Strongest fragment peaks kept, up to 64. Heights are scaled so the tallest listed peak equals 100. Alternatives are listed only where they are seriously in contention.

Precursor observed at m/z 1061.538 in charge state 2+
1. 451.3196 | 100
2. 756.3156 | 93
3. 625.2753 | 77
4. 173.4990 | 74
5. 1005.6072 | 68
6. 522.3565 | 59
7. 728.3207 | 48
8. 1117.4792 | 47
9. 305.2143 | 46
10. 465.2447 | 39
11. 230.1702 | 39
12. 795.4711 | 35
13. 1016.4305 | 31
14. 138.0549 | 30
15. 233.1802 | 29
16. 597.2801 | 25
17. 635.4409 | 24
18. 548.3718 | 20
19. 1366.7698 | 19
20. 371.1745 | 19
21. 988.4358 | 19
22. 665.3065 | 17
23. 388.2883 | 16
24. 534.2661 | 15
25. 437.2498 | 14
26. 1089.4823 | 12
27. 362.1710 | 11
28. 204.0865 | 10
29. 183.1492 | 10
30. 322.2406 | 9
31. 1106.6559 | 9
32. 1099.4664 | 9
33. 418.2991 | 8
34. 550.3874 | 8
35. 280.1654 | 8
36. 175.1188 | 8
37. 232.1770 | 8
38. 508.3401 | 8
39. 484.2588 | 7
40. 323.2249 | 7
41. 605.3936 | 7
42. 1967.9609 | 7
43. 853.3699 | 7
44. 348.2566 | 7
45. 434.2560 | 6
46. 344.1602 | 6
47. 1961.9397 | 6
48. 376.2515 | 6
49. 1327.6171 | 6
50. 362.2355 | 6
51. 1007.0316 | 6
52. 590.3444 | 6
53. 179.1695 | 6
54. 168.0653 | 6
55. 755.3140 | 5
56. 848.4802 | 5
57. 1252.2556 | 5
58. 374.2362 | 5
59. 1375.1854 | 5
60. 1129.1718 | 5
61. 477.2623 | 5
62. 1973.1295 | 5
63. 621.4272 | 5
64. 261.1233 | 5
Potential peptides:
- [TMTpro]-C[Carbamidomethyl]C[Carbamidomethyl]MPYTPIC[Carbamidomethyl]IAK[TMTpro]: 99%
Modified residues: a TMTpro tag on the N-terminus, carbamidomethylation on C1, carbamidomethylation on C2, carbamidomethylation on C9 and a TMTpro tag on K12
Elemental formula: C80[13C]14H154N18[15N]4O24S4
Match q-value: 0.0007
From protein: Xaa-Pro aminopeptidase 1 (Xpnpep1, O54975)
Protein positions: 308-319
Precursor neutral mass: 2121.061 Da
Order not shown by the fragments: P7-I8
Ions assigned: 451.32 (y1), 756.32 (b3), 625.28 (b2), 1005.61 (y6), 522.36 (y2), 728.32 (a3), 1117.48 (b6), 305.21 (whole tag), 465.24 (b1), 795.47 (y4), 1016.43 (b5), 597.28 (a2), 635.44 (y3), 1366.77 (y9), 371.17 (internal PIC[Carbamidomethyl]), 988.44 (a5), 437.25 (a1), 1089.48 (a6), 362.17 (internal PYT), 1106.66 (y7), 1099.47 (b6-H2O), 484.26 (internal PIC[Carbamidomethyl]I), 853.37 (b4), 344.16 (internal PYT-H2O), 1327.62 (b8), 261.12 (internal PY)

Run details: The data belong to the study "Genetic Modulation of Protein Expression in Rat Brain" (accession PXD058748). Source organism: Rattus norvegicus. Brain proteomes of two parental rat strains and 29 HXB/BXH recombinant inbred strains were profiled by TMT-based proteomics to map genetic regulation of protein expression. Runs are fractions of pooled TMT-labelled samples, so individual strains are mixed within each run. Sample conditions: material: whole brain. The protease here was trypsin. The instrument was Orbitrap Fusion, and the fragmentation method was HCD.